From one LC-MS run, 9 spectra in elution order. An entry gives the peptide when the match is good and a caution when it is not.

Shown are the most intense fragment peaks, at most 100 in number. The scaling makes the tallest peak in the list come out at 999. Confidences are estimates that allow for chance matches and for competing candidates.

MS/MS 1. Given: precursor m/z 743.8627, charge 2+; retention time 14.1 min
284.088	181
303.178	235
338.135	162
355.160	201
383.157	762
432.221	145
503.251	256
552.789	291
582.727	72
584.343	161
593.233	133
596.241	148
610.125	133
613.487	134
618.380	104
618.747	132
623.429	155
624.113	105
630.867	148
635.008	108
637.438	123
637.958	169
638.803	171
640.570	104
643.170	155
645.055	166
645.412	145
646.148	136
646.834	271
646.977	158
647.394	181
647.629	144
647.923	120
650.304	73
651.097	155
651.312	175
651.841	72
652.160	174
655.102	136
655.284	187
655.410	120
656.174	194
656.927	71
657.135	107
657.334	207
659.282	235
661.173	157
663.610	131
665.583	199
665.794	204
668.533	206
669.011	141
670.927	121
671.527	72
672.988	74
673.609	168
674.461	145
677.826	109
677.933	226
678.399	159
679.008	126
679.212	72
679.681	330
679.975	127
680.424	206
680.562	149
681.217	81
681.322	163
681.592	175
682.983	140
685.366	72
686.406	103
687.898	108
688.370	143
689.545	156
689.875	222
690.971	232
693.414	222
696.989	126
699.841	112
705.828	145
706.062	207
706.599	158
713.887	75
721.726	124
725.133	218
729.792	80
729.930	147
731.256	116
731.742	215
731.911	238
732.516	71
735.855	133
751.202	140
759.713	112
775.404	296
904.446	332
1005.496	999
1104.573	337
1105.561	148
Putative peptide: N[-17.0265]GEVVTESQKEQR - 0.70
Ions assigned: {"284.088": "b3", "303.178": "y2", "355.160": "a4", "383.157": "b4", "432.221": "y3", "503.251": "y8²⁺", "552.789": "y9²⁺", "688.370": "y5", "775.404": "y6", "904.446": "y7", "1005.496": "y8", "1104.573": "y9"}

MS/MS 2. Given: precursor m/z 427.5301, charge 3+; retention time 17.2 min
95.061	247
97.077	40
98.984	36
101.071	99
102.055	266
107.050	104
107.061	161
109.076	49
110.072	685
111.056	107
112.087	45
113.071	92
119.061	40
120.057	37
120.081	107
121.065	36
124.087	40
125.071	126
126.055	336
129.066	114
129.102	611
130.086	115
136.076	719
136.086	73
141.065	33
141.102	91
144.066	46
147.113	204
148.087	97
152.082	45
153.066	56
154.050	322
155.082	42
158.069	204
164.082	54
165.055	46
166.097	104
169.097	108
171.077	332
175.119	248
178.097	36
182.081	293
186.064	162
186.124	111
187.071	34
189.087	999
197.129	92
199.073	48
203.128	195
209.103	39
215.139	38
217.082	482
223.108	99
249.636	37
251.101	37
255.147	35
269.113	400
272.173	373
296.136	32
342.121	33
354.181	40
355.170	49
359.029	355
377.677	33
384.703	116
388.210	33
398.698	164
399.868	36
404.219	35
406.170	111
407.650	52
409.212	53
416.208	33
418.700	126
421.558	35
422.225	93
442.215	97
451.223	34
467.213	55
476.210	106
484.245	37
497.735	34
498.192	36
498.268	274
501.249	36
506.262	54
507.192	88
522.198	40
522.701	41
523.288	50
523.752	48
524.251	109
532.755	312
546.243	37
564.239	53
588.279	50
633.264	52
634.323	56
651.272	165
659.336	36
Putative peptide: SELDK[+57.0215]SSAHSY - 0.75
Ions assigned: {"102.055": "imm. E", "110.072": "imm. H", "136.076": "imm. Y", "182.081": "y1", "189.087": "a2", "199.073": "b2-H2O", "217.082": "b2", "251.101": "y2-H2O", "269.113": "y2", "296.136": "internal SAH", "406.170": "y3", "418.700": "y7²⁺", "467.213": "y8-H2O²⁺", "476.210": "y8²⁺", "497.735": "b9-H2O²⁺", "523.752": "y9-H2O²⁺", "532.755": "y9²⁺", "564.239": "y5", "588.279": "y10-H2O²⁺", "633.264": "y6-H2O", "651.272": "y6"}

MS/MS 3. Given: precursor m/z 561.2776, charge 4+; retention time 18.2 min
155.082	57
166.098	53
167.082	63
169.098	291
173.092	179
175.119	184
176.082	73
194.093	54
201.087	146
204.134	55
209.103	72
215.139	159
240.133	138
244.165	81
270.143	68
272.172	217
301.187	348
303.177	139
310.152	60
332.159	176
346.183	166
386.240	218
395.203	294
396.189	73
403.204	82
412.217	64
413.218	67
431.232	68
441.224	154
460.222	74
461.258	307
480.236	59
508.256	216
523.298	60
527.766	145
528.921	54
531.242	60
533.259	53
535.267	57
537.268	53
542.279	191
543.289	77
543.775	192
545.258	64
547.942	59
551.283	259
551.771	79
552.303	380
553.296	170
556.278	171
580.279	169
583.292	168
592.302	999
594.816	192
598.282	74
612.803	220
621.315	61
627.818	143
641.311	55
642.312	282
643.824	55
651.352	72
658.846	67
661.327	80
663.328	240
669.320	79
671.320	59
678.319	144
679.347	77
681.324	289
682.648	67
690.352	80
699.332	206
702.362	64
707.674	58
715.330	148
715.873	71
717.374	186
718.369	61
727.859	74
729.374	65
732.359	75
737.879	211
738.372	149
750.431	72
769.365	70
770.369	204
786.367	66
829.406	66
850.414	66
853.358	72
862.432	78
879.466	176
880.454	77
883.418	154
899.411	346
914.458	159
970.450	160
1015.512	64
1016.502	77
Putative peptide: [+42.0106]-KGEGTTTAEAAPATGSKPDEPGK - 0.60
Ions assigned: {"204.134": "y2", "240.133": "internal AAP", "270.143": "internal PAT", "301.187": "y3", "395.203": "y12³⁺", "396.189": "b4-H2O", "412.217": "y4-H2O", "508.256": "y10²⁺", "535.267": "y11-NH3²⁺", "543.775": "y11²⁺", "545.258": "y5", "583.292": "y12-H2O²⁺", "592.302": "y12²⁺", "598.282": "b6-H2O", "627.818": "y13²⁺", "642.312": "y6", "699.332": "b22³⁺", "727.859": "y15²⁺", "770.369": "b8-H2O", "899.411": "b9-H2O", "914.458": "y9", "970.450": "b10-H2O", "1015.512": "y10"}

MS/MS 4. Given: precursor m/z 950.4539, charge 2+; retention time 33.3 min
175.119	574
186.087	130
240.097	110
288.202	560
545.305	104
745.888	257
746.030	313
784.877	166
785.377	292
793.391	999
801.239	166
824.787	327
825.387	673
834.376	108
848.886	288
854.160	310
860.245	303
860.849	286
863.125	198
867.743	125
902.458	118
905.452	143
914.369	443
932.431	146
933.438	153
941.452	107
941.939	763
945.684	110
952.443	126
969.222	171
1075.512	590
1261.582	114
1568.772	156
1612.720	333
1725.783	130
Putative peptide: GQEPARADQLC[+57.0215]Q[+0.9840]QELR - 0.85 / GQEPARADQLC[+57.0215]QQ[+0.9840]ELR - 0.05
PTMs: carbamidomethylation on C11 and deamidation on Q12 | Calculated monoisotopic mass: 1898.8905 Da
Ions assigned (first sequence): {"175.119": "y1", "186.087": "b2", "288.202": "y2", "545.305": "y4", "784.877": "y13-NH3²⁺", "785.377": "y13-NH3²⁺ iso1", "793.391": "y13²⁺", "825.387": "b8", "834.376": "y6", "941.452": "prec-H2O²⁺", "941.939": "prec-NH3²⁺", "1075.512": "y8", "1261.582": "y10", "1725.783": "b15"}

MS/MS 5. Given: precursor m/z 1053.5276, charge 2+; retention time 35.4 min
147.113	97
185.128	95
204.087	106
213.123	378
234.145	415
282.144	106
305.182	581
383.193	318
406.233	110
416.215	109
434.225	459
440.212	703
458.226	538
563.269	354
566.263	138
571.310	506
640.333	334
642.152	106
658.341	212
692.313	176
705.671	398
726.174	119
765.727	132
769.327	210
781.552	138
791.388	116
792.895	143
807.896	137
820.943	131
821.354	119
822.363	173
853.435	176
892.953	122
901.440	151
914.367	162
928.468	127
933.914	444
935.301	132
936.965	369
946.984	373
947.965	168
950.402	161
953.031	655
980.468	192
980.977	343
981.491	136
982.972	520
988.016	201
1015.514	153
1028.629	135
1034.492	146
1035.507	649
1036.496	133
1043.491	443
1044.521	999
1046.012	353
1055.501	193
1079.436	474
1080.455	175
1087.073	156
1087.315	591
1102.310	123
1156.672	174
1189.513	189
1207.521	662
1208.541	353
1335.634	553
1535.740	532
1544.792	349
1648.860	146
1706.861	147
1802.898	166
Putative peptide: [+26.0157]-VSSTGLSLKKEEEEEEASK - 0.90
PTMs: an acetaldehyde adduct on the N-terminus | Calculated monoisotopic mass: 2105.0376 Da | Protein match: Alpha-internexin (INA, Q16352)
Ions assigned: {"147.113": "y1", "185.128": "a2", "213.123": "b2", "234.145": "y2", "282.144": "b3-H2O", "305.182": "y3", "383.193": "b4-H2O", "416.215": "y4-H2O", "434.225": "y4", "440.212": "b5-H2O", "458.226": "b5", "563.269": "y5", "571.310": "b6", "640.333": "b7-H2O", "658.341": "b7", "692.313": "y6", "821.354": "y7", "853.435": "y15²⁺", "901.440": "b16²⁺", "936.965": "b17²⁺", "950.402": "y8", "980.468": "b18²⁺", "980.977": "b18²⁺ iso1", "1044.521": "prec-H2O²⁺", "1079.436": "y9", "1156.672": "b11", "1189.513": "y10-H2O", "1207.521": "y10", "1335.634": "y11", "1535.740": "y13"}

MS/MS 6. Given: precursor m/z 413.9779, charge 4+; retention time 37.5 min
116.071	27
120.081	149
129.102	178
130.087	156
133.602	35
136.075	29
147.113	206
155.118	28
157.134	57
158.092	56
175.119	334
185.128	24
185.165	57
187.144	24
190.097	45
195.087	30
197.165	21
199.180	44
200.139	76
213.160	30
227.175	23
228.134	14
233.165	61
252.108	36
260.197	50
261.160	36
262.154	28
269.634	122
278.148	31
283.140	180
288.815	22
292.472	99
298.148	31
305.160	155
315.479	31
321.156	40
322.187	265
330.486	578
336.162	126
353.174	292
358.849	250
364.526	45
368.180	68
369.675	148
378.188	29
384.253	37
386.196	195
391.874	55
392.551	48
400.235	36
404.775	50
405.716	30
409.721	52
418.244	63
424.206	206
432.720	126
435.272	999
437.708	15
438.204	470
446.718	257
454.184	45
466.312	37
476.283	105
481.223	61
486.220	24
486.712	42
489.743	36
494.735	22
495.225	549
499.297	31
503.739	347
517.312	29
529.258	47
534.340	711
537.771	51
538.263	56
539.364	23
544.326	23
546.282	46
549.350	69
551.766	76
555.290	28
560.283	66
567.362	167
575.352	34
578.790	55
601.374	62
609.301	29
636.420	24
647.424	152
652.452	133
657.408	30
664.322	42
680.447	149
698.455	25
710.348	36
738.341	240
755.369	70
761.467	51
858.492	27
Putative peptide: [+26.0157]-KREDAEHNLVLFR - 0.75
Ions assigned: {"120.081": "imm. F", "155.118": "b1", "158.092": "y1-NH3", "175.119": "y1", "185.165": "internal LV-CO", "200.139": "internal NL-CO", "213.160": "internal LV", "228.134": "internal NL", "233.165": "internal LF-CO", "252.108": "internal HN", "261.160": "internal LF", "269.634": "b4-NH3²⁺", "278.148": "b4²⁺", "298.148": "b7³⁺", "305.160": "y2-NH3", "322.187": "y2", "336.162": "b8³⁺", "369.675": "b6-NH3²⁺", "378.188": "b6²⁺", "409.721": "prec-NH3⁴⁺", "418.244": "y3-NH3", "435.272": "y3", "437.708": "b7-H2O²⁺", "438.204": "b7-NH3²⁺", "446.718": "b7²⁺", "494.735": "b8-H2O²⁺", "495.225": "b8-NH3²⁺", "503.739": "b8²⁺", "517.312": "y4-NH3", "534.340": "y4", "538.263": "b4-NH3", "551.766": "b9-NH3²⁺", "555.290": "b4", "560.283": "b9²⁺", "609.301": "b5-NH3", "647.424": "y5", "738.341": "b6-NH3", "755.369": "b6", "761.467": "y6"}

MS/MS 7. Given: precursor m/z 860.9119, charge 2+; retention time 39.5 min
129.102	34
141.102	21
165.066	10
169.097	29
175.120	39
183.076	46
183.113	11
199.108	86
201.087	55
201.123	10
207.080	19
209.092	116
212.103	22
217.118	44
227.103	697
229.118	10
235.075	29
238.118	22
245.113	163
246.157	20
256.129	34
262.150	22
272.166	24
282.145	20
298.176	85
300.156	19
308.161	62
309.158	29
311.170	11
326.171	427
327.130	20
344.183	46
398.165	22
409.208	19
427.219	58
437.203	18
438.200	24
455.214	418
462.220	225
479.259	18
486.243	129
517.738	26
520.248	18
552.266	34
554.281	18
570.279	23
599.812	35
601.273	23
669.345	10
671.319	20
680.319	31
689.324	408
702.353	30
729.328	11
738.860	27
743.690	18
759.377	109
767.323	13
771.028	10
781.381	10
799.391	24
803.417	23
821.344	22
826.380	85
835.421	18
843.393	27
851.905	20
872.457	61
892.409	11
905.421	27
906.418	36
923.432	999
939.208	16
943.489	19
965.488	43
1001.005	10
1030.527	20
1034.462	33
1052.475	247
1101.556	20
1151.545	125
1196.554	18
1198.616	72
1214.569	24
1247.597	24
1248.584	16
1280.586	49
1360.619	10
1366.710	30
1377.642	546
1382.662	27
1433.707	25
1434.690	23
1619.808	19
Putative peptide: [+42.0106]-TTVPEVEPPQDSHSR - 0.90
PTMs: acetylation on the N-terminus | Calculated monoisotopic mass: 1719.8064 Da | Protein match: Peripherin (PRPH, P41219)
Ions assigned: {"175.120": "y1", "183.113": "internal TV-H2O", "201.123": "internal TV", "217.118": "a2", "227.103": "b2-H2O", "229.118": "internal EV", "245.113": "b2", "262.150": "y2", "298.176": "internal TVP", "326.171": "b3-H2O", "344.183": "b3", "427.219": "internal TVPE", "438.200": "internal PPQD", "455.214": "internal PEVE", "462.220": "y8²⁺", "486.243": "y4", "517.738": "y9-H2O²⁺", "552.266": "b5-H2O", "570.279": "b5", "601.273": "y5", "669.345": "b6", "680.319": "y12-H2O²⁺", "689.324": "y12²⁺", "729.328": "y6", "738.860": "y13²⁺", "826.380": "y7", "851.905": "prec-H2O²⁺", "905.421": "y8-H2O", "923.432": "y8", "1034.462": "y9-H2O", "1052.475": "y9", "1151.545": "y10", "1280.586": "y11", "1360.619": "y12-NH3", "1377.642": "y12"}

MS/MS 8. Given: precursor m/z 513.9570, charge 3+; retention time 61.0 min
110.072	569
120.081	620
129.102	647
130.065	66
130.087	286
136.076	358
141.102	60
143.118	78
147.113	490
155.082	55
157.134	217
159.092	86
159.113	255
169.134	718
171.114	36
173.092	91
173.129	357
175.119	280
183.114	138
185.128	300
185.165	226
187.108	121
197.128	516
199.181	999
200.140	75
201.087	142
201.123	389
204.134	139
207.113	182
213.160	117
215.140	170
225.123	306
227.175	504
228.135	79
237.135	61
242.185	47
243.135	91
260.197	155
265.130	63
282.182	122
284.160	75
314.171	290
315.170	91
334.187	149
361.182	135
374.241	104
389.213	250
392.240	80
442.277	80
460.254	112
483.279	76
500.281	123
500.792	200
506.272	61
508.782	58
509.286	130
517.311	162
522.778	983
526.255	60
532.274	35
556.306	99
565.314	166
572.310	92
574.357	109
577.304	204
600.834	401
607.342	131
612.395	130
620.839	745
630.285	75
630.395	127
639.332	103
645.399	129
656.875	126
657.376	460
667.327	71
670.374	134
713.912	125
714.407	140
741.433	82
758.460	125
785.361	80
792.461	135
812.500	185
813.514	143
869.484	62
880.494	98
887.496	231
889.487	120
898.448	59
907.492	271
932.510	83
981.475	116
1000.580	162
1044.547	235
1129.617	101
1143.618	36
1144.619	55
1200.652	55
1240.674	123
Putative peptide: ISVPVHS[+27.9949]FASLNIK - 0.90
PTMs: formylation on S7 | Calculated monoisotopic mass: 1538.8457 Da | Protein match: Peripherin (PRPH, P41219)
Ions assigned: {"110.072": "imm. H", "120.081": "imm. F", "129.102": "y1-H2O", "130.087": "y1-NH3", "147.113": "y1", "173.129": "a2", "183.114": "b2-H2O", "201.123": "b2", "242.185": "y2-H2O", "260.197": "y2", "282.182": "b3-H2O", "284.160": "internal SVP", "315.170": "internal SLN", "334.187": "internal PVH", "374.241": "y3", "522.778": "y9²⁺", "572.310": "y10²⁺", "574.357": "y5", "620.839": "y11²⁺", "645.399": "y6", "670.374": "y12²⁺", "792.461": "y7", "889.487": "y8-H2O", "907.492": "y8", "1044.547": "y9", "1143.618": "y10", "1240.674": "y11"}

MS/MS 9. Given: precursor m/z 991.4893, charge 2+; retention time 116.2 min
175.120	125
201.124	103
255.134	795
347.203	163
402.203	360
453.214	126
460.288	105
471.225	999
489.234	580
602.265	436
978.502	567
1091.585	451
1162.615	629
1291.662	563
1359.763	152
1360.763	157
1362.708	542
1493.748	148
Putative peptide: [+26.0157]-LDFSMAEALNQEFLATR - 0.90
PTMs: an acetaldehyde adduct on the N-terminus | Calculated monoisotopic mass: 1980.9615 Da
Ions assigned: {"175.120": "y1", "255.134": "b2", "347.203": "y3", "402.203": "b3", "460.288": "y4", "471.225": "b4-H2O", "489.234": "b4", "602.265": "b5-H2O", "978.502": "y8", "1091.585": "y9", "1162.615": "y10", "1291.662": "y11", "1362.708": "y12", "1493.748": "y13"}

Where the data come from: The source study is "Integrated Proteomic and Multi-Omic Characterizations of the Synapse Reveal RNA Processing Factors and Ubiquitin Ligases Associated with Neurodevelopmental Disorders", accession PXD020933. Species in the dataset: Homo sapiens and Mus musculus. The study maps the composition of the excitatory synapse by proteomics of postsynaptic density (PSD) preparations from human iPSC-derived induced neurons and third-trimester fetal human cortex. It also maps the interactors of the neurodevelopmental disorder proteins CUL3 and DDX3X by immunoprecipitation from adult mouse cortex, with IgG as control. The sample: strain: hiPSC-derived induced neurons; material: induced neurons; time: 3 weeks; extract: postsynaptic density fraction. Protease: trypsin. Instrument and fragmentation method: Q Exactive, HCD.